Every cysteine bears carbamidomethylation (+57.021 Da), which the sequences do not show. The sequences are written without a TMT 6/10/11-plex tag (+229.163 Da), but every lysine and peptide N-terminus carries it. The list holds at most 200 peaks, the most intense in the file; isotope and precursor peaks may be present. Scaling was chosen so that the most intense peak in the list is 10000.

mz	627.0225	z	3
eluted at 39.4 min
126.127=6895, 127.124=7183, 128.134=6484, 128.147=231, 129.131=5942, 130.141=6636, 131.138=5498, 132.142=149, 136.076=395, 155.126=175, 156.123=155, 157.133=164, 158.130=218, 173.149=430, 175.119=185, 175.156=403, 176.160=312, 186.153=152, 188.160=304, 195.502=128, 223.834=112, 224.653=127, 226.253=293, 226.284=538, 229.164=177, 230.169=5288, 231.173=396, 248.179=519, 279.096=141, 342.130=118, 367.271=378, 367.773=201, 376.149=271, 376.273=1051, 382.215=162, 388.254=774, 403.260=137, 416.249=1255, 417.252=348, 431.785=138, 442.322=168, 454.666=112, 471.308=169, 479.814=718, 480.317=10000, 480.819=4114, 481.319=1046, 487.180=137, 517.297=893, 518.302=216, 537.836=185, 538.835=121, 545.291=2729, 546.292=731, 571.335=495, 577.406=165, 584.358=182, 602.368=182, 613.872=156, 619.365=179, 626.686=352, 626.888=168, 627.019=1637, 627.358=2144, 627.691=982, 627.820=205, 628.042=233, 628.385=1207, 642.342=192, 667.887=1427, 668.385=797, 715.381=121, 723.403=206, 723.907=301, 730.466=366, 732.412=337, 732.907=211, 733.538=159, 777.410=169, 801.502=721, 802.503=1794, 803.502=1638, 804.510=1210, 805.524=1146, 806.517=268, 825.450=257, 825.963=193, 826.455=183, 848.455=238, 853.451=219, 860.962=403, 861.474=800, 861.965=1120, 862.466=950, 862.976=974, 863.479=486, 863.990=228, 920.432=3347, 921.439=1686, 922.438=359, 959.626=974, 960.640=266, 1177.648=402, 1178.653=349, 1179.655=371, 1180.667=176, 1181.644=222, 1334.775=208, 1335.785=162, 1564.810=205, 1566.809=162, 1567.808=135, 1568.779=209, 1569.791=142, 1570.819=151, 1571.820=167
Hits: {"WEPYDPEKK": "99%"}
Mods: only the fixed ones; Chemical formula: C80[13C]12H138N15[15N]3O23; Error: -2.1 ppm; Matched intensity: 77%; Cleavages seen: 8 of 8; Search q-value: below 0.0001; Protein match: Protein FAM50A (FAM50A, Q14320); Protein's organism: Homo sapiens; Observed mass: 1878.046 Da
Fragment matches: y(1) 376.273; y(2) 733.538; y(2)++ 367.271; y(3)++ 431.785; y(4) 959.626; y(4)++ 480.317; y(5)++ 537.836; y(6)++ 619.365; y(7) 1334.775; y(7)++ 667.887; y(8)++ 732.412; b(1) 416.249; b(2) 545.291; b(3) 642.342; b(5) 920.432; y(4)-H2O++ 471.308; y(8)-H2O++ 723.403; y(8)-NH3++ 723.907; a(1) 388.254; a(2) 517.297; p+++ 627.019; int(YD) 279.096; int(DPE) 342.130; int(PYD) 376.149; int(PEK) 584.358; immonium Y 136.076; cleaved tag 230.169; reporter ion 126.127; reporter ion 127.124; reporter ion 128.134; reporter ion 129.131; reporter ion 130.141; reporter ion 131.138; reporter ion 13C 132.142; cleaved tag 13C 231.173; y(2)++ 13C 367.773; b(1) 13C 417.252; y(4)++ 13C 480.819; y(4)++ 13C2 481.319; a(2) 13C 518.302; b(2) 13C 546.292; p+++ 13C 627.358; p+++ 13C2 627.691; y(7)++ 13C 668.385; b(5) 13C 921.439; b(5) 13C2 922.438; y(7) 13C 1335.785

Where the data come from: Source organism: Homo sapiens. Experimental condition: strain: SaOS-2; material: osteosarcoma cells; tmt mix: MST4 overexpression and empty vector control, three replicates each. Enzymatic digestion was performed using trypsin. These are HCD spectra acquired on Orbitrap Fusion.